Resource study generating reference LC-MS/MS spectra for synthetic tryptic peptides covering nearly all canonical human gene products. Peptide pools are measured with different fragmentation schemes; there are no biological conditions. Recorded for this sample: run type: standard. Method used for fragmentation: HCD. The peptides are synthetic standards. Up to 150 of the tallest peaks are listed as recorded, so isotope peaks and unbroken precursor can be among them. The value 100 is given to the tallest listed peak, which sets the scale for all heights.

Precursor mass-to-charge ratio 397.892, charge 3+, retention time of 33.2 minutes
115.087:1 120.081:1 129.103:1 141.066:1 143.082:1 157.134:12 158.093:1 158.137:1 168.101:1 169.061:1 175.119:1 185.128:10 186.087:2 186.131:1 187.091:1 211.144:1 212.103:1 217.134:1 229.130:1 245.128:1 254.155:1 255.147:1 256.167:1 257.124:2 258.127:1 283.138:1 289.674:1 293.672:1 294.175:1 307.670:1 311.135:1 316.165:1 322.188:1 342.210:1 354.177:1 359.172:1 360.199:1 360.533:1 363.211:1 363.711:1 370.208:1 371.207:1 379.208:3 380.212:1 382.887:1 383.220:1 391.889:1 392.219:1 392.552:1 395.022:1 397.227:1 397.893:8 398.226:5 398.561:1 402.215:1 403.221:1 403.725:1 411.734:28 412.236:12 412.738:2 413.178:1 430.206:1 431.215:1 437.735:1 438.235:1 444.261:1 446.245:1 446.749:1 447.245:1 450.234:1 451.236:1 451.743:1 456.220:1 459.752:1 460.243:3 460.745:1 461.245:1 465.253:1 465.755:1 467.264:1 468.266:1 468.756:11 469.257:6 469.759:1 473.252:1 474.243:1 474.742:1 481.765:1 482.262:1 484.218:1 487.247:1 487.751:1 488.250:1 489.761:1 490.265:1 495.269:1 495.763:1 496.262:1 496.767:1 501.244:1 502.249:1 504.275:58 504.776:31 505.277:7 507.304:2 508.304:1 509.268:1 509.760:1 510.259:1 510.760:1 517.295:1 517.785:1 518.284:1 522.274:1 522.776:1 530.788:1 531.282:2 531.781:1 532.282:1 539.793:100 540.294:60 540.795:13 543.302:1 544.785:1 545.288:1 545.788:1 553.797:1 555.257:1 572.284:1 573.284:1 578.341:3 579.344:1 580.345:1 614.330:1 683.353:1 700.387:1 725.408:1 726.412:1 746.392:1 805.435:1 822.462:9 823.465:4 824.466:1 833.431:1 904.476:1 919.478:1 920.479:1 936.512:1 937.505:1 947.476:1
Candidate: IAANPFAKGFR
Estimated confidence: secure
Close rivals: none found
Modifications: none; Cleavages seen: 10 of 10; Stretches of unproven order: none
Annotated peaks:
y1 175.12
y2 322.19
y3 379.21
y4 507.30
y4²⁺ 254.16
y5 578.34
y5²⁺ 289.67
y6 725.41
y6²⁺ 363.21
y7 822.46
y7²⁺ 411.73
y8 936.51
y8²⁺ 468.76
y9²⁺ 504.28
y10²⁺ 539.79
y10³⁺ 360.20
b2 185.13
b3 256.17
b4 370.21
b5 467.26
b6 614.33
y1-NH3 158.09
y7-NH3 805.44
y7-NH3²⁺ 403.22
y8-NH3 919.48
y8-NH3²⁺ 460.24
y9-NH3²⁺ 495.76
y10-NH3²⁺ 531.28
b5-NH3 450.23
a2 157.13
prec-H2O³⁺ 391.89
prec-NH3³⁺ 392.22
prec³⁺ 397.89
AA-CO internal 115.09
AA internal 143.08
AN internal 186.09
NP internal 212.10
PF-CO internal 217.13
PF internal 245.13
AAN internal 257.12
ANP internal 283.14
PFA internal 316.17
AANP internal 354.18
NPF internal 359.17
ANPF internal 430.21
PFAK internal 444.26
immonium F 120.08
a2 isotope 158.14
b2 isotope 186.13
AN internal isotope 187.09
AAN internal isotope 258.13
y10³⁺ isotope 360.53
y6²⁺ isotope 363.71
y3 isotope 380.21
prec-NH3³⁺ isotope 392.55
prec³⁺ isotope 398.23
prec³⁺ 2nd isotope 398.56
y7-NH3²⁺ isotope 403.73
y7²⁺ isotope 412.24
y7²⁺ 2nd isotope 412.74
y8-NH3²⁺ isotope 460.75
y8-NH3²⁺ 2nd isotope 461.25
b5 isotope 468.27
y8²⁺ isotope 469.26
y8²⁺ 2nd isotope 469.76
y9-NH3²⁺ isotope 496.26
y9-NH3²⁺ 2nd isotope 496.77
y9²⁺ isotope 504.78
y9²⁺ 2nd isotope 505.28
y4 isotope 508.30
y10-NH3²⁺ isotope 531.78
y10-NH3²⁺ 2nd isotope 532.28
y10²⁺ isotope 540.29
y10²⁺ 2nd isotope 540.80
y5 isotope 579.34
y5 2nd isotope 580.35
y6 isotope 726.41
y7 isotope 823.47
y7 2nd isotope 824.47
y8-NH3 isotope 920.48